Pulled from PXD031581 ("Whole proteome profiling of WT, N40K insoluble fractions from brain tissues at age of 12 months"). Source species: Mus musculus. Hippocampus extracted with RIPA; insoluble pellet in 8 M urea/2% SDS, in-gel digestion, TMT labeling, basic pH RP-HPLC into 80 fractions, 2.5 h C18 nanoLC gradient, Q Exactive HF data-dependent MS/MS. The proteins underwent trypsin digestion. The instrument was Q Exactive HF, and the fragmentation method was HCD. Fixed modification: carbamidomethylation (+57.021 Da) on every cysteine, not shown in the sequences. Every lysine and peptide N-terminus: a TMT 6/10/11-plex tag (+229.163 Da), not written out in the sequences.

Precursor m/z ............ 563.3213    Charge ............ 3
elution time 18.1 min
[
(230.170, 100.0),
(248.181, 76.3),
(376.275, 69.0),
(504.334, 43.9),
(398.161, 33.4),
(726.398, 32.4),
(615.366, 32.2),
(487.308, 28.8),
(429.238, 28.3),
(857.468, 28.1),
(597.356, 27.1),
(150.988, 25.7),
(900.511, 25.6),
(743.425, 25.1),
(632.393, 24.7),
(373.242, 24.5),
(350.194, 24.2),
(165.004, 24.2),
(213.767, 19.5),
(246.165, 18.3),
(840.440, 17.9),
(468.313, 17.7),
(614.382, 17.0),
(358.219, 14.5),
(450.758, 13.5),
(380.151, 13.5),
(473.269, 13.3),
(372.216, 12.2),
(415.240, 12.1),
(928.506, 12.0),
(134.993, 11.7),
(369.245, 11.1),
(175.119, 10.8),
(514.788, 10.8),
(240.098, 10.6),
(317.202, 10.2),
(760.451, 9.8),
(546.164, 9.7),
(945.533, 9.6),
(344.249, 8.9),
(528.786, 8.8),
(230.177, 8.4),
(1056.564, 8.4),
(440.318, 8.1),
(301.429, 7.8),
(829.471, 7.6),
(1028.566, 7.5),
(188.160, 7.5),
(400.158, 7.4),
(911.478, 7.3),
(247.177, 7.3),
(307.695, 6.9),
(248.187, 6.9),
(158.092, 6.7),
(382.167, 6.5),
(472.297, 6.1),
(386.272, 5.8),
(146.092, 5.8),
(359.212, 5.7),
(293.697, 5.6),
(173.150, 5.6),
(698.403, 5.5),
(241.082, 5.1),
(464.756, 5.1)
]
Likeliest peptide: RVEENAQQQK, almost certain, 99%
Elemental formula: C65[13C]8H124N20[15N]2O23; Error: +0.1 ppm; Bonds covered: 8 of 9; Precursor neutral mass: 1686.942 Da
Peak annotations: 376.275 is y1 +K, 504.334 is y2 +Q, 632.393 is y3 +Q, 760.451 is y4 +Q, 945.533 is y6 +NA, 473.269 is y6²⁺, 386.272 is b1 +R, 614.382 is b3 +VE, 307.695 is b3²⁺, 743.425 is b4 +E, 372.216 is b4²⁺, 857.468 is b5 +N, 429.238 is b5²⁺, 928.506 is b6 +A, 464.756 is b6²⁺, 1056.564 is b7 +Q, 528.786 is b7²⁺, 487.308 is y2-NH3, 615.366 is y3-NH3, 468.313 is b2-NH3, 597.356 is b3-NH3, 726.398 is b4-NH3, 840.440 is b5-NH3, 911.478 is b6-NH3, 829.471 is a5, 900.511 is a6, 1028.566 is a7, 230.170 is intact tag